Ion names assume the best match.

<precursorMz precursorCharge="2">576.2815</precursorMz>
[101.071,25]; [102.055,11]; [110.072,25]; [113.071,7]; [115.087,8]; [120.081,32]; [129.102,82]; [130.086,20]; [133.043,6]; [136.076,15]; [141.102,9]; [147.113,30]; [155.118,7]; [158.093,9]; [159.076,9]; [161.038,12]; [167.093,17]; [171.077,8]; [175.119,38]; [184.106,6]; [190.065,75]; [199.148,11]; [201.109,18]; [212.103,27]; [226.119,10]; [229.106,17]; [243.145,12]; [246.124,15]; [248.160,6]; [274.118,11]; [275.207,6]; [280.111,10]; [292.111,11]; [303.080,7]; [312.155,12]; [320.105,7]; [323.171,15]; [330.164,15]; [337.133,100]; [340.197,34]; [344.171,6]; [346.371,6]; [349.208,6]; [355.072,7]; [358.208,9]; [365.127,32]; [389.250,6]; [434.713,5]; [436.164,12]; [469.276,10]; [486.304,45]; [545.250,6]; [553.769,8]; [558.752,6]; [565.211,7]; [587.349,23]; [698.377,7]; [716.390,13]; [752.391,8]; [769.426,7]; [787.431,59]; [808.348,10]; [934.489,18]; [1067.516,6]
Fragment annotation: 147.113: y1, 275.207: y2, 389.250: y3, 486.304: y4, 587.349: y5, 716.390: y6, 787.431: y7, 934.489: y8, 365.127: b2, 436.164: b3, 565.211: b4, 129.102: y1-H2O, 130.086: y1-NH3, 469.276: y4-NH3, 698.377: y6-H2O, 190.065: a1, 337.133: a2, 184.106: internal-PN-CO, 212.103: internal-PN, 243.145: internal-NK, 340.197: internal-PNK, 102.055: imm. E, 120.081: imm. F, 133.043: imm. C(cam)
Best candidate: [Carbamidomethyl]-C[Carbamidomethyl]FAETPNKK
Confidence: 75%
Other possibilities: none close
Precursor neutral mass: 1150.548 Da

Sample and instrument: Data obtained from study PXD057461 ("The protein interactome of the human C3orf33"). Species sampled: Homo sapiens. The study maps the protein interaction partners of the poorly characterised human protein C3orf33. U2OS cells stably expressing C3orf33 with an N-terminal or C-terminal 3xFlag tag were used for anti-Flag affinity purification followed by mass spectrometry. Proteins were subjected to digestion with trypsin. Note that the instrument was Q Exactive.